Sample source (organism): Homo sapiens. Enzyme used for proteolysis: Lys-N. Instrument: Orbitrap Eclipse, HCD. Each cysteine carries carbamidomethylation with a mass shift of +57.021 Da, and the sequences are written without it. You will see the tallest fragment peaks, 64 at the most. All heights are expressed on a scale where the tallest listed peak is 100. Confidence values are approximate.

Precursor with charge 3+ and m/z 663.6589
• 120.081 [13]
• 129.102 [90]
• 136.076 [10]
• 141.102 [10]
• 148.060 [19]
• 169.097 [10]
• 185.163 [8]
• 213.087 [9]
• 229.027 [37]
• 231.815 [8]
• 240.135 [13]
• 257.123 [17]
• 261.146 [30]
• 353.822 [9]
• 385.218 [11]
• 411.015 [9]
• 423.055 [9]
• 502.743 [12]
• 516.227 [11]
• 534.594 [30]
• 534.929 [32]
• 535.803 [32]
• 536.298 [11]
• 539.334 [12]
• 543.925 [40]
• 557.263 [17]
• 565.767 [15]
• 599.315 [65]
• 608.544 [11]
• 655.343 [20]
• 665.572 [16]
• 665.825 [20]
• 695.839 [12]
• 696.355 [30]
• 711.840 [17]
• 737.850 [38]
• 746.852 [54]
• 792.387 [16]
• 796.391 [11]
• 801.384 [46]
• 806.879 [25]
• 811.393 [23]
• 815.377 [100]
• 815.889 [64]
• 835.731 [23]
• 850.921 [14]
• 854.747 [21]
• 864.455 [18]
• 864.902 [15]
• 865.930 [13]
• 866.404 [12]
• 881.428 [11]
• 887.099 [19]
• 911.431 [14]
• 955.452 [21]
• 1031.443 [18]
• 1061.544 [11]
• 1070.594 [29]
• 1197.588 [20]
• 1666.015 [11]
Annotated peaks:
148.060  y(1) +E
261.146  y(2) +L
655.343  y(6)
792.387  y(7) +H
695.839  y(13)²⁺
385.218  b(5)
599.315  b(7) +VD
696.355  b(8) +P
811.393  b(9) +D
955.452  b(11) +SG
1197.588  b(13) +LE
746.852  b(16)²⁺ +HSA
815.377  b(17)²⁺ +H
864.902  b(18)²⁺ +V
240.135  y(4)-H2O²⁺
169.097  b(2)-NH3
737.850  b(16)-H2O²⁺
806.879  b(17)-NH3²⁺
257.123  int. GGAA
Top hit: KGGAAVDPDSGLEHSAHVLE
Conf.: near certain
PTMs: none | Monoisotopic mass: 1987.9599 Da | Mass error: -2.5 ppm | Share of listed intensity explained: 40% | Source protein: Poly [ADP-ribose] polymerase 1 (PARP1, P09874) | Residues: 528-547 | Organism: Homo sapiens | Order taken from the database: K1-A5, V6-D7, S10-G11, L12-E13, S15-A16